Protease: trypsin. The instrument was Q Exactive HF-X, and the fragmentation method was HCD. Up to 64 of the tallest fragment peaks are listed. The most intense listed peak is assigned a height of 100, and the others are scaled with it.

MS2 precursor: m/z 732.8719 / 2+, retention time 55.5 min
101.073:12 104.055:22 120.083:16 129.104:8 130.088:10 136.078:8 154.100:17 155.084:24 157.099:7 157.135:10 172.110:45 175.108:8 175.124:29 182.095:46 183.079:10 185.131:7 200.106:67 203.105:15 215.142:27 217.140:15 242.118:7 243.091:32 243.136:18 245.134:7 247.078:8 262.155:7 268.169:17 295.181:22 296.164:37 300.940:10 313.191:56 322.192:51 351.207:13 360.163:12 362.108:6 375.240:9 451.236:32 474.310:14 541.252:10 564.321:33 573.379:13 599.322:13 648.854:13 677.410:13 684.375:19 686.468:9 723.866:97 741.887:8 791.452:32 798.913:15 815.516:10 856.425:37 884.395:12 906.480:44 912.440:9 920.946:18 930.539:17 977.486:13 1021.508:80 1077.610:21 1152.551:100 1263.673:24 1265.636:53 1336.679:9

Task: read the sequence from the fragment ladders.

The precursor has m/z 732.8719 and charge 2+, which gives a neutral mass of 1463.729 Da.

The y series goes from the C-terminus, and its starting value is water plus a proton (19.018):
y1 175.124: +156.106 = R
y2 322.192: +147.068 = F
y3 451.236: +129.044 = E
y4 564.321: +113.085 = L/I
y5 677.410: +113.089 = L/I
y6 791.452: +114.042 = N
y7 906.480: +115.028 = D
y8 1021.508: +115.028 = D
y9 1152.551: +131.043 = M
y10 1265.636: +113.085 = L/I
y11 1336.679: +71.043 = A
Intact peptide (MH+) less the final y ion: 128.06 = Q

b series, N-terminal end first, starting from the mass of a proton (1.007):
b2 200.106: +199.099 = maybe A + Q; order not shown
b3 313.191: +113.085 = L/I

Answer: the peptide is QAIMDDNLLEFR, with calculated mass 1463.708 Da. Note that the steps do not separate L from I.

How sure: 0.99
Fragment ions: {"a1": 101.073, "imm(M)": 104.055, "imm(F)": 120.083, "AI-CO internal": 157.135, "a2": 172.110, "y1": 175.124, "b2-H2O": 182.095, "b2-NH3": 183.079, "AI internal": 185.131, "b2": 200.106, "LE-CO internal": 215.142, "IM-CO internal": 217.140, "LE internal": 243.136, "IM internal": 245.134, "MD internal": 247.078, "b3-H2O": 295.181, "b3-NH3": 296.164, "b3": 313.191, "y2": 322.192, "IMD internal": 360.163, "MDD internal": 362.108, "y3": 451.236, "b5-H2O": 541.252, "y4": 564.321, "y5": 677.410, "prec-H2O^2+": 723.866, "y6": 791.452, "b8-NH3": 884.395, "y7": 906.480, "y8": 1021.508, "y9": 1152.551, "y10": 1265.636, "y11": 1336.679}
Likely interfering peptide: TTGEFDELVVLSR (2+), giving b2 203.105, y2 262.155, y3 375.240, y4 474.310, y5 573.379, y6 686.468, y8 930.539, y9 1077.610, y11 1263.673